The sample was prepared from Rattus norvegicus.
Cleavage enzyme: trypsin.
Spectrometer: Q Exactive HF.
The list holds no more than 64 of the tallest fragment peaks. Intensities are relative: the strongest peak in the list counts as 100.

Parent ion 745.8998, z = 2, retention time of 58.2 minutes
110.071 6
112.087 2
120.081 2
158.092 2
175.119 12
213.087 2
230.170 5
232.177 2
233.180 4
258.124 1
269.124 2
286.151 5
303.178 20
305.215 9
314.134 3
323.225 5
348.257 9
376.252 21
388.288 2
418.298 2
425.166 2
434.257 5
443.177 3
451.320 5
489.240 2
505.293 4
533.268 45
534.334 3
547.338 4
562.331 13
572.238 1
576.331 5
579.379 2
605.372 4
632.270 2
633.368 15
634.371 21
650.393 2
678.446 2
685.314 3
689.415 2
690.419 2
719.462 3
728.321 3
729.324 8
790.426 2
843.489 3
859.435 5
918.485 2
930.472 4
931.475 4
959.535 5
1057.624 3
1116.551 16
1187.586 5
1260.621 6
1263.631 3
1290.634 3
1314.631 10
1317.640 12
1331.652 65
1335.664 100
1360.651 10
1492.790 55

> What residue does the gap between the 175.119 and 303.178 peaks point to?
Between the peaks lies a gap of 128.059, matching glutamine (Q), for which the residue mass is 128.059.

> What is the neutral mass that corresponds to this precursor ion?
The expression (m/z − 1.00728) × 2 evaluates to 1489.785 Da.

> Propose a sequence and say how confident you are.
[+304.2071]-AWAIPDTEQR
Est. probability: 0.99

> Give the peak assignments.
112.087: imm R-NH3 | 158.092: y1-NH3 | 175.119: y1 | 286.151: y2-NH3 | 303.178: y2 | 305.215: cleaved tag | 314.134: internal PDT | 348.257: a1 | 376.252: b1 | 443.177: internal PDTE | 533.268: y4 | 534.334: a2 | 562.331: b2 | 605.372: a3 | 633.368: b3 | 728.321: y6-NH3

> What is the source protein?
Exocyst complex component 7 (Exoc7, O54922), residues 590 to 599.